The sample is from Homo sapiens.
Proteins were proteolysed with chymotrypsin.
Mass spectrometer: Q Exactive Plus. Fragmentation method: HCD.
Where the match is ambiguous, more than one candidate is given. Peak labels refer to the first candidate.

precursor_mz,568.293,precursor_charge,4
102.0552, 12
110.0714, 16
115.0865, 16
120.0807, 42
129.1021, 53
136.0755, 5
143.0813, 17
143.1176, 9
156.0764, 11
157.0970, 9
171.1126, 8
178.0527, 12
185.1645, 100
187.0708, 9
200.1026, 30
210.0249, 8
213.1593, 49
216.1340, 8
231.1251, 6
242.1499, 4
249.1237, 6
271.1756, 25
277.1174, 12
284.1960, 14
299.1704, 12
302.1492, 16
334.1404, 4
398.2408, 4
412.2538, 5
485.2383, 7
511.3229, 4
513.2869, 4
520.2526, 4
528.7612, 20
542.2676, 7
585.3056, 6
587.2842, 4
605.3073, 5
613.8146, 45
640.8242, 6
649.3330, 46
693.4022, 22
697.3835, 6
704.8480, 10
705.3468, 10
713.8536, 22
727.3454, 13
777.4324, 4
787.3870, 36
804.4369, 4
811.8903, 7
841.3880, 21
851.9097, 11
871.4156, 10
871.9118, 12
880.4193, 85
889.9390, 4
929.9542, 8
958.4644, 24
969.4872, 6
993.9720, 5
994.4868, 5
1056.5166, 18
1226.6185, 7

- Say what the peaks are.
  * 156.0764 = y1 +H
* 542.2676 = y4 +TRE
* 727.3454 = y6 +GQ
* 841.3880 = y7 +N
* 969.4872 = y8 +K
* 1056.5166 = y9 +S
* 528.7612 = y9^2
* 585.3056 = y10^2 +I
* 1226.6185 = y11 +G
* 613.8146 = y11^2
* 649.3330 = y12^2 +A
* 713.8536 = y13^2 +E
* 787.3870 = y14^2 +F
* 851.9097 = y15^2 +E
* 880.4193 = y16^2 +G
* 587.2842 = y16^3
* 929.9542 = y17^2 +V
* 958.4644 = y18^2 +G
* 213.1593 = b2 +IV
* 284.1960 = b3 +A
* 412.2538 = b5 +AG
* 511.3229 = b6 +V
* 697.3835 = b8 +GE
* 520.2526 = y9-17^2
* 640.8242 = y12-17^2
* 704.8480 = y13-18^2
* 705.3468 = y13-17^2
* 871.4156 = y16-18^2
* 871.9118 = y16-17^2
* 185.1645 = a2
* 115.0865 = internal AA-28
* 129.1021 = internal GV-28
* 143.0813 = internal AA
* 143.1176 = internal VA-28
* 157.0970 = internal GV
* 171.1126 = internal VA
* 187.0708 = internal GE
* 200.1026 = internal AAG
* 216.1340 = internal SK
* 242.1499 = internal VAA
* 249.1237 = internal EF-28
* 277.1174 = internal EF
* 299.1704 = internal VAAG
* 334.1404 = internal GEF
* 102.0552 = immonium E
* 110.0714 = immonium H
* 120.0807 = immonium F

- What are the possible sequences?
  IVAAGVGEFEAGISKNGQTREH
Est. probability: 99%